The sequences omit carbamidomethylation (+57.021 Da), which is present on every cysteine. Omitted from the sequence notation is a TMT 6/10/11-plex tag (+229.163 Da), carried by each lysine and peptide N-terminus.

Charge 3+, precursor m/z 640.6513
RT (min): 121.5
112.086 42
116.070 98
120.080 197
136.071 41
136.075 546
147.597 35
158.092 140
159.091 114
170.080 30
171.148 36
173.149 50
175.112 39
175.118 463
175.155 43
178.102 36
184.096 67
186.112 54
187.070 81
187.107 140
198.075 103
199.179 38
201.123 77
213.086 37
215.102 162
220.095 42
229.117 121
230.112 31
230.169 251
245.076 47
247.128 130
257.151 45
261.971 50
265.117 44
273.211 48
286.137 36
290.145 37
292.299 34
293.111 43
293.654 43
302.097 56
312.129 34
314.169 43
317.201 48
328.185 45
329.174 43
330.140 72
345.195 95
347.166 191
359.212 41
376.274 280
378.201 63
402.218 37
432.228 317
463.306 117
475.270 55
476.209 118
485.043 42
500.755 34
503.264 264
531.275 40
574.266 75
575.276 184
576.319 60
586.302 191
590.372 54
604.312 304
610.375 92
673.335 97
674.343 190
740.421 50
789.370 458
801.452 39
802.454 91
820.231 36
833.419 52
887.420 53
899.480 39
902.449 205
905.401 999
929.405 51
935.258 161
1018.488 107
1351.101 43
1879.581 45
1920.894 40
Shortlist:
#1 SDATADDLIDVVEGN[Deamidated]R | 0.99
Modifications: deamidation on N15 | Formula: C76[13C]4H131N20[15N]O33 | Monoisotopic mass: 1918.9323 Da | Precursor error: -0.1 ppm | Protein's organism: Homo sapiens | Stretches of unproven order: A5-D7
Peak annotations:
112.086 immonium R-NH3
158.092 y1-NH3
175.118 y1
187.070 int. DA
187.107 int. DV-CO
201.123 int. DL-CO
215.102 int. DV
229.117 int. DL
230.169 cleaved tag
286.137 int. VEG
290.145 y2
302.097 int. ADD
314.169 int. DVV
317.201 b1
328.185 int. IDV
330.140 y3-NH3
347.166 y3
432.228 b2
475.270 a3
476.209 y4
503.264 b3
575.276 y5
576.319 a4
586.302 b4-H2O
604.312 b4
674.343 y6
789.370 y7
902.449 y8
905.401 b7
1018.488 b8

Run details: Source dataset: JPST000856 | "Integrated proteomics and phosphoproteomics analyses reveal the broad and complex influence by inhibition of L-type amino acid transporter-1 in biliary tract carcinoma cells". The sample under study is from Homo sapiens. Sample conditions: strain: HuCCT1; material: biliary tract cancer cells; extract: whole proteome. Protease used: trypsin. Data were collected on Q Exactive.